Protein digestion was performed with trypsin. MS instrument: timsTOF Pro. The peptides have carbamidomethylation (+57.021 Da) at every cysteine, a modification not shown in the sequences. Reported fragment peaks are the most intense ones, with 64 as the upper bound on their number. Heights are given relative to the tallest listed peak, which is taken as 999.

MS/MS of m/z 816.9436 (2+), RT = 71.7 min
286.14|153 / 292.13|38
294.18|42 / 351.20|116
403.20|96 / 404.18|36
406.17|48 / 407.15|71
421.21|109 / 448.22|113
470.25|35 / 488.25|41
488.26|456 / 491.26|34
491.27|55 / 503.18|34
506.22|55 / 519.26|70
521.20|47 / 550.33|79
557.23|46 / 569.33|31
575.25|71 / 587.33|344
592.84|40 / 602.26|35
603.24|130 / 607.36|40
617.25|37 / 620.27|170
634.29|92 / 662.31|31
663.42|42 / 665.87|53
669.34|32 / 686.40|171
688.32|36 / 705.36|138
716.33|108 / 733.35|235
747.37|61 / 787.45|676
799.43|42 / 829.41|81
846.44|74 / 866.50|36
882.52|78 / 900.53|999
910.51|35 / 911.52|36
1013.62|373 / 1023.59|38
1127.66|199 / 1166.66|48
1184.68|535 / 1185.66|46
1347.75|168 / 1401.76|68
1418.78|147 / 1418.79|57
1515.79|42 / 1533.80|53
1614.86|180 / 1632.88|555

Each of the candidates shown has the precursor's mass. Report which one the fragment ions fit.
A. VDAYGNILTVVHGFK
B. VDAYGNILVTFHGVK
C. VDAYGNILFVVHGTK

Answer: A
How many b and y ions match? 19 for A, 15 for B and 14 for C.

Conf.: very strong
Interpreted peaks: 900.53 = y8, 787.45 = y7, 1632.88 = prec, 1184.68 = y11, 488.26 = y4, 1013.62 = y9, 587.33 = y5, 733.35 = b7, 1127.66 = y10, 686.40 = y6, 620.27 = b6, 1347.75 = y12, 286.14 = b3, 1418.78 = y13, 705.36 = a7, 603.24 = b6-NH3, 351.20 = y3, 448.22 = internal-YGNI, 716.33 = b7-NH3, 829.41 = b8-NH3, 882.52 = y8-H2O, 846.44 = b8, 1401.76 = y13-NH3, 506.22 = b5, 1533.80 = y14, 665.87 = y12-NH3++, 406.17 = internal-AYGN, 1515.79 = y14-H2O, 294.18 = y2, 592.84 = y11++, 292.13 = internal-AYG, 470.25 = y4-H2O, 602.26 = b6-H2O